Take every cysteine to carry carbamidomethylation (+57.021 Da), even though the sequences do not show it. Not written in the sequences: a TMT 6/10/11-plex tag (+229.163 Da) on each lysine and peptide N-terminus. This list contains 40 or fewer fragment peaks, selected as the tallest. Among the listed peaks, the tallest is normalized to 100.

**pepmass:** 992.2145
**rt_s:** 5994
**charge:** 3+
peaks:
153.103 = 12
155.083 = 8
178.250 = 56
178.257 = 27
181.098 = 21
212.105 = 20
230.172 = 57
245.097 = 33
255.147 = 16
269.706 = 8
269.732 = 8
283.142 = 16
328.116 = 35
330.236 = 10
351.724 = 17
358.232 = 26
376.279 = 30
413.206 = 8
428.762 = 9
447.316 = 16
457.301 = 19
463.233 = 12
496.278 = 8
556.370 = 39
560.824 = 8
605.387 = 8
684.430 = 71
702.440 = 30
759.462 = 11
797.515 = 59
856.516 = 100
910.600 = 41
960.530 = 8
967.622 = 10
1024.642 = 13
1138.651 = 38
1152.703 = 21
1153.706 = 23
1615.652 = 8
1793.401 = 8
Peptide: QVVQLLGGQPDDIPM[Oxidation]PGGAPGPGTAK (prob. 99%)
Modified residues: oxidation on M15 | Chemical formula: C125[13C]8H218N32[15N]2O40S | Monoisotopic mass: 2973.5999 Da | Precursor error: +7.3 ppm | Share of listed intensity explained: 79% | Cleavages seen: 16 of 25 | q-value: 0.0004
Explained peaks:
155.083 internal PG
212.105 internal PGG
230.172 tag ion
245.097 internal PM[Oxidation]
283.142 internal GQP
328.116 internal PDD
330.236 a1
351.724 y5(2+)
358.232 b1
376.279 y1
428.762 y7(2+)
447.316 y2
457.301 b2
556.370 b3
560.824 y11-18(2+)
605.387 y4
684.430 b4
702.440 y5
759.462 y6
797.515 b5
856.516 y7
910.600 b6
967.622 b7
1024.642 b8
1138.651 y11
1152.703 b9
1153.706 b9+i

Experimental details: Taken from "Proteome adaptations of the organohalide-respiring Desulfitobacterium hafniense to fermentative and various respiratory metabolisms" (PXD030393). The sample was obtained from Desulfitobacterium hafniense DCB-2. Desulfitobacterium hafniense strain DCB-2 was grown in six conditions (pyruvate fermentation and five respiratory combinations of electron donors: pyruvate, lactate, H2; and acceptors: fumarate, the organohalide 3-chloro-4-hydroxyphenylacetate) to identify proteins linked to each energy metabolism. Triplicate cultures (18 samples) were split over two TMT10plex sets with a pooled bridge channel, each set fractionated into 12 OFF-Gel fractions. Conditions of this sample: strain: DCB-2; material: cells; extract: OFF-Gel peptide fraction; fraction: 02. Cleavage enzyme: trypsin. Setup: Orbitrap Fusion Lumos, HCD.